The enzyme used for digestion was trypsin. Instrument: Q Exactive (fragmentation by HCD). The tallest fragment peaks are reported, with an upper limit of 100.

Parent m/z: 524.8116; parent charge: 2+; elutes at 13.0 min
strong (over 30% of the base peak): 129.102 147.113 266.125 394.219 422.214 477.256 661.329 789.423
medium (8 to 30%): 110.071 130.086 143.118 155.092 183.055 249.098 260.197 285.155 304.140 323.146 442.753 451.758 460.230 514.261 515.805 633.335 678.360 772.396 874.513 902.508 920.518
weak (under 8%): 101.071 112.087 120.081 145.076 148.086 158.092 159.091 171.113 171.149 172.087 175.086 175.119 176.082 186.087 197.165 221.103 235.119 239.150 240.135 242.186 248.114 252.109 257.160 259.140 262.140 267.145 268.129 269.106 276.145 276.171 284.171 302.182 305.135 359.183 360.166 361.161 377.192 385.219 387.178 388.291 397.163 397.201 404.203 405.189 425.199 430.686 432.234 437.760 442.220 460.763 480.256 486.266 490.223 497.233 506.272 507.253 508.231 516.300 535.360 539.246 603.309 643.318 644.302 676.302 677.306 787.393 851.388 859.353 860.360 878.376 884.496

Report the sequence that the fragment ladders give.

Taking the precursor at m/z 524.8116 with its charge of 2+, we get a neutral mass of 1047.609 Da.

y-ion ladder, read starting at the C-terminus, from H2O plus a proton (19.018):
y1 147.113: +128.095 = K
y2 260.197: +113.084 = L/I
y3 388.291: +128.094 = K
y4 535.360: +147.069 = F
Mass difference, last y ion to MH+: 513.26 = a gap (residues unknown)

b ladder from the N-terminus, baseline proton = 1.007:
b(n) 385.219: +384.212 = a gap (residues unknown)
b(n) 514.261: +129.042 = E
b(n) 661.329: +147.068 = F
b(n) 789.423: +128.094 = K
b(n) 902.508: +113.085 = L/I
Gap from the last b ion to MH+ - H2O: 128.10 = K

What the steps support is [gap 384.212]EFKLK; they leave the rest open. L = Leu or Ile.

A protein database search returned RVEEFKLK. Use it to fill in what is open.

RVE accounts for the 384.212 gap (calc. 384.212).
The whole peptide comes to 1047.608 Da, against 1047.609 measured.

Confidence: 0.99
Peak annotations: 129.102 y(1)-H2O; 789.423 b(6); 147.113 y(1); 661.329 b(5); 130.086 y(1)-NH3; 514.261 b(4); 902.508 b(7); 451.758 b(7)++; 260.197 y(2); 874.513 a(7); 442.753 b(7)-H2O++; 772.396 b(6)-NH3; 633.335 a(5); 515.805 p-H2O++; 516.300 p-NH3++; 884.496 b(7)-H2O; 242.186 y(2)-H2O; 385.219 b(3); 120.081 immonium F; 486.266 a(4); 239.150 b(2)-NH3; 497.233 b(4)-NH3; 535.360 y(4); 644.302 b(5)-NH3; 388.291 y(3); 643.318 b(5)-H2O; 112.087 immonium R-NH3